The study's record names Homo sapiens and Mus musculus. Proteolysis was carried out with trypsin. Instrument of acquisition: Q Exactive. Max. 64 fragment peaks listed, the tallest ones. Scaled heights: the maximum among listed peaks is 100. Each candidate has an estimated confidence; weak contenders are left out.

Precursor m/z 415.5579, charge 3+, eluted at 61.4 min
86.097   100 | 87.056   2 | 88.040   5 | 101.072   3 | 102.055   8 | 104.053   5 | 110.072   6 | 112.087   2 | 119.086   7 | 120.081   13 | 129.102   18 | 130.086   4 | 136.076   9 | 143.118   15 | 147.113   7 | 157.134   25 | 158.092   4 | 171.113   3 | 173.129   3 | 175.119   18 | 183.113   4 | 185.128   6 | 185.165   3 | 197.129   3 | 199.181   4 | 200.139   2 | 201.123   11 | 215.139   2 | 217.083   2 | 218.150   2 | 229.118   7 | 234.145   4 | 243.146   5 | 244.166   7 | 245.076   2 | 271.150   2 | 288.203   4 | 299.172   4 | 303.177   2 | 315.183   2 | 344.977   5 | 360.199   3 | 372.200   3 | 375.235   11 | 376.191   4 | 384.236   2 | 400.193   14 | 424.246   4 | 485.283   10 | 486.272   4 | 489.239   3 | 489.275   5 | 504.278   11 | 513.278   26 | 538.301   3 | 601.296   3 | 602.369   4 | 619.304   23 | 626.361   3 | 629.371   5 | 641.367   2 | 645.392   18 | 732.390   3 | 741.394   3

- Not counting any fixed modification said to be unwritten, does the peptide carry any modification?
  No.

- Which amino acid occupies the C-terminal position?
  Arginine, written R.

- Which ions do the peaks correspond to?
  - 86.097: imm L/I
- 87.056: a_1
- 88.040: imm D
- 102.055: imm E
- 112.087: imm R-NH3
- 158.092: y_1-NH3
- 173.129: int. SL-CO
- 175.119: y_1
- 183.113: int. SL-H2O
- 201.123: int. SL
- 217.083: int. ES
- 229.118: int. LD
- 245.076: int. DE
- 271.150: b_2
- 288.203: y_2
- 372.200: a_3
- 375.235: y_3
- 400.193: b_3
- 485.283: a_4
- 486.272: y_4-H2O
- 504.278: y_4
- 513.278: b_4
- 601.296: y_5-H2O
- 619.304: y_5
- 626.361: b_5
- 732.390: y_6
- 741.394: b_6

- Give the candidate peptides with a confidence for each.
  NREILDESLR (very strong)

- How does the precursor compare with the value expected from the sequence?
  Calc. m/z 415.5580, error -0.2 ppm.

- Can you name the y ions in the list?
  y1, y2, y3, y4, y5 and y6.

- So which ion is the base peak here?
  The peak at m/z 86.097 comes from imm L/I, that is, the immonium ion of leucine or isoleucine.